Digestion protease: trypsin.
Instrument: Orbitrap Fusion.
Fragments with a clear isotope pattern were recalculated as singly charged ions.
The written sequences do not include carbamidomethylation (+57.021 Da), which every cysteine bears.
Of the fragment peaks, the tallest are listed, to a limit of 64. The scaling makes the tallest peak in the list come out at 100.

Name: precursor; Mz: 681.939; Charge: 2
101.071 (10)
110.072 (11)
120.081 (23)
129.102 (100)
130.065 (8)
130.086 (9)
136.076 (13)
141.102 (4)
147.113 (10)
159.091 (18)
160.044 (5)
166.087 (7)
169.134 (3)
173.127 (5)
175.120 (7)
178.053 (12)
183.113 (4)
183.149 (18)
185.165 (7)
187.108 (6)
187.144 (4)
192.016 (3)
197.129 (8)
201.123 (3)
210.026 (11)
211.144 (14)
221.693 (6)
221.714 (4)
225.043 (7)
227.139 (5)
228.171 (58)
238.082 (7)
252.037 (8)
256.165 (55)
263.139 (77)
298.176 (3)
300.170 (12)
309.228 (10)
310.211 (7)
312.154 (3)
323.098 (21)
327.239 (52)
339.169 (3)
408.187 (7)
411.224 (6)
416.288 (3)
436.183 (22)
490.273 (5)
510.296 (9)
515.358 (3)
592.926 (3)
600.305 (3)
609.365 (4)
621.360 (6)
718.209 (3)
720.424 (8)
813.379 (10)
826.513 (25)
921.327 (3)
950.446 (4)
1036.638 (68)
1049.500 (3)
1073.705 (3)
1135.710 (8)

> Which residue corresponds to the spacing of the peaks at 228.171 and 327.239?
gap=99.068; residue=valine (V); residue mass=99.068

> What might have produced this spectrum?
* VKVPLPVDVVVAK (99%)

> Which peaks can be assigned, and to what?
- 129.102: y1-H2O
- 1036.638: y10
- 228.171: b2
- 327.239: b3
- 826.513: y8
- 211.144: b2-NH3
- 309.228: b3-H2O
- 147.113: y1
- 130.086: y1-NH3
- 510.296: internal PVDVV
- 1135.710: y11
- 310.211: b3-NH3
- 621.360: internal PLPVDV
- 411.224: internal PVDV
- 609.365: internal PVDVVV
- 515.358: y5
- 201.123: y2-NH3
- 312.154: internal PVD
- 416.288: y4

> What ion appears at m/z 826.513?
Identity of m/z 826.513: y8 - the last 8 residues (PVDVVVAK), charge 1+.

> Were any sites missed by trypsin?
1, located after K2.

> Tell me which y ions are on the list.
y1, y4, y5, y8, y10 and y11.